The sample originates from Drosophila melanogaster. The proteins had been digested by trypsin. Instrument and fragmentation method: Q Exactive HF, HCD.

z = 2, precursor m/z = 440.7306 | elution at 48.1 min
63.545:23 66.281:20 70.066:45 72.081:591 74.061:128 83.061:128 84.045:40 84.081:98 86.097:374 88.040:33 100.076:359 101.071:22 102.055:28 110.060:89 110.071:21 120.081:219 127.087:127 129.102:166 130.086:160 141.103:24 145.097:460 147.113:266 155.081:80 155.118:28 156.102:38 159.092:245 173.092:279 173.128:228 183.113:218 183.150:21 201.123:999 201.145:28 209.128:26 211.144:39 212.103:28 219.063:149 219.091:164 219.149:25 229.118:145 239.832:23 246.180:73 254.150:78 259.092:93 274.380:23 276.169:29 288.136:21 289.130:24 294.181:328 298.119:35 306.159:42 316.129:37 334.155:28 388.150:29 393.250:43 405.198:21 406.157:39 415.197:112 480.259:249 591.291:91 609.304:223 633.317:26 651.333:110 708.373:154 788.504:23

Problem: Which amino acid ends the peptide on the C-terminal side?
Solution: Lysine (K).

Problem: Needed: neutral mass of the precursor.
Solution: The m/z less the proton mass (1.00728), all multiplied by 2, is 879.447 Da.

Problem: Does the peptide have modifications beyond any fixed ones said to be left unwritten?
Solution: No, none.

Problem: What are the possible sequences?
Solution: ATVEWFK - confident

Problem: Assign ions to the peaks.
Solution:
Imm-V	72.081
Imm-T	74.061
Imm-E-H2O	84.045
Imm-K-NH3	84.081
Imm-E	102.055
Imm-F	120.081
y1-H2O	129.102
y1-NH3	130.086
a2	145.097
y1	147.113
b2-H2O	155.081
Imm-W	159.092
b2	173.092
internal TV-CO	173.128
internal TV-H2O	183.113
internal TV	201.123
internal VE	229.118
b3-H2O	254.150
y2-H2O	276.169
internal EW-CO	288.136
y2	294.181
internal EW-H2O	298.119
internal WF-CO	306.159
internal EW	316.129
internal WF	334.155
internal VEW	415.197
y3	480.259
y4-H2O	591.291
y4	609.304
y5	708.373

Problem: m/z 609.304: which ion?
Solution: At m/z 609.304 the ion is y4, which denotes the last 4 residues (EWFK), charge 1+.

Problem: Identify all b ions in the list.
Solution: b2.